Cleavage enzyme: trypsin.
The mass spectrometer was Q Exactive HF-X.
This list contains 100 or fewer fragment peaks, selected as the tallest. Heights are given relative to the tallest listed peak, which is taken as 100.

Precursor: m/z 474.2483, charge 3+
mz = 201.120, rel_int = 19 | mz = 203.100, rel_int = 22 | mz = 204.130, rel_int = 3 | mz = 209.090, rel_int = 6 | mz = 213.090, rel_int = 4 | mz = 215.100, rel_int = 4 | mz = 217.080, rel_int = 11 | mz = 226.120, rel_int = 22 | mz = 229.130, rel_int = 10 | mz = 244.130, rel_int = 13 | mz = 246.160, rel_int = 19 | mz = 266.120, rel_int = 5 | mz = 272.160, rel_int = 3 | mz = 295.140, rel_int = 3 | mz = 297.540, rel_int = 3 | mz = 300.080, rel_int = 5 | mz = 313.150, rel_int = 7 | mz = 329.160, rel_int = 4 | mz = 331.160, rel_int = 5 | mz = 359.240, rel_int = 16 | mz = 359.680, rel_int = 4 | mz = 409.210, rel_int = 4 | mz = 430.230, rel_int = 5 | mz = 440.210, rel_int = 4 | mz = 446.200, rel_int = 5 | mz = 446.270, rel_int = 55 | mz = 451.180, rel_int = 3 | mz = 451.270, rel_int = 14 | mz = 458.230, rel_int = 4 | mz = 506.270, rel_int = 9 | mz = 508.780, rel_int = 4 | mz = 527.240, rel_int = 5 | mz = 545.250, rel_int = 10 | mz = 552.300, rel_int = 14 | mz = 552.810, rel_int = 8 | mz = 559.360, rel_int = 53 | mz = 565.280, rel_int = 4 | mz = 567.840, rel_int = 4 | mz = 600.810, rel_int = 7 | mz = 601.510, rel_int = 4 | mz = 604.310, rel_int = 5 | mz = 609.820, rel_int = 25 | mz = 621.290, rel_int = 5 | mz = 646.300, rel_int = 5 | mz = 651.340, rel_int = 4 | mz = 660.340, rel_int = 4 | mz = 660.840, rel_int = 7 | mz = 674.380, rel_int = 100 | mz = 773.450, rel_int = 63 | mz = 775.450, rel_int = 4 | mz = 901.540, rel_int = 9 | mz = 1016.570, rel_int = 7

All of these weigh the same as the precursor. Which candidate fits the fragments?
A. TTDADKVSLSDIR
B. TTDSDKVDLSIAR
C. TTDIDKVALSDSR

Answer: B
Compare the matched b and y ions: 4 for A, 13 for B and 4 for C.

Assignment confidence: secure
Peak annotations:
m/z 203.100: b2+
m/z 215.100: int VD
m/z 217.080: int TD
m/z 229.130: y2-NH3+
m/z 244.130: int DK
m/z 246.160: y2+
m/z 272.160: int SIA
m/z 313.150: int SDK-H2O
m/z 331.160: int SDK
m/z 359.240: y3+
m/z 430.230: int SDKV
m/z 446.270: y4+
m/z 451.270: y8++
m/z 552.300: y10++
m/z 559.360: y5+
m/z 600.810: y11-H2O++
m/z 609.820: y11++
m/z 651.340: y12-H2O++
m/z 660.340: y12++
m/z 674.380: y6+
m/z 773.450: y7+
m/z 901.540: y8+
m/z 1016.570: y9+